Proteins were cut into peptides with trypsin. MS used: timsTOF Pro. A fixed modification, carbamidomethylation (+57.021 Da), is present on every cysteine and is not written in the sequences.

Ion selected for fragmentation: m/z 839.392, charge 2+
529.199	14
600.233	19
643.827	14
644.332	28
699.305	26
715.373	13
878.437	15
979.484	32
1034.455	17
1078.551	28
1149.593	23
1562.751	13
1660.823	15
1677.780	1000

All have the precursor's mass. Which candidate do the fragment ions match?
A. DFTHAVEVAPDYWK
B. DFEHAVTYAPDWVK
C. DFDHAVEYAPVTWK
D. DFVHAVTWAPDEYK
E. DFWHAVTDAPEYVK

B
The number of matched b and y ions is 2 for A, 12 for B, 1 for C, 1 for D and 1 for E.

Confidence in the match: confident, 99%
Explained peaks:
prec: 1677.780
y8: 979.484
y5: 644.332
y9: 1078.551
b6: 699.305
y10: 1149.593
b5: 600.233
b9: 1034.455
y7: 878.437
b4: 529.199
y11(2+): 643.827
y13: 1562.751
y6: 715.373